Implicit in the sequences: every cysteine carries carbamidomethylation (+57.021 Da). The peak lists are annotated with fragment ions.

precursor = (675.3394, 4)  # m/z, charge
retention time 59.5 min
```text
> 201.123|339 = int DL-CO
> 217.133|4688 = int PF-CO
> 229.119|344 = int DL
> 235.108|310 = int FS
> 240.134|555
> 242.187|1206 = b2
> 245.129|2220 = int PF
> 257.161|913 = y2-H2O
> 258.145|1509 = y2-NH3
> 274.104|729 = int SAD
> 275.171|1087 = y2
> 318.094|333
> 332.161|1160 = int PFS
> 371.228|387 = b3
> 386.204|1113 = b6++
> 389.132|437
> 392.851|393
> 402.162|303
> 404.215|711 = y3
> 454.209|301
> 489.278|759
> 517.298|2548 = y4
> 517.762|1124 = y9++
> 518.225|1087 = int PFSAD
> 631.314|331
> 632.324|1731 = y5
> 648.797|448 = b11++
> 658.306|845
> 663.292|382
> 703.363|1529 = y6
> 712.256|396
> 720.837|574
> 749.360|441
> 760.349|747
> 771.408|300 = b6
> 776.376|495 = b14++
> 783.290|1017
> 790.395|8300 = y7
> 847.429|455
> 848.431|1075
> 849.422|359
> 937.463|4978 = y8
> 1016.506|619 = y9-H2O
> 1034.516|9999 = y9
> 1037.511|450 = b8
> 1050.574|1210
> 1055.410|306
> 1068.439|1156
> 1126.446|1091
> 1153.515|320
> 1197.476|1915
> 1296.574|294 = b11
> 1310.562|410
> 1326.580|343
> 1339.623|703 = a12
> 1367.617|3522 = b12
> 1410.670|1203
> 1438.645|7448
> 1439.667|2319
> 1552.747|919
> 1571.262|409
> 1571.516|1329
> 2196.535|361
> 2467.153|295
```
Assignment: IKEWVDEHDSGAAIIPFSADLEQK
ID confidence: 99%
Modified residues: none
Theoretical neutral mass: 2697.3286 Da
Mass error: -0.0 ppm
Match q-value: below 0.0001
Source protein: Obg-like ATPase 1 (G4VSL7)
Residues whose order the peaks leave open: I1-K2, W4-D6, E7-H8, D9-G11, A13-I14, Q23-K24

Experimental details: Taxon: Schistosoma mansoni. Sample conditions: material: esophageal fragment; time: adult, 45 days after mouse infection. enzyme=trypsin.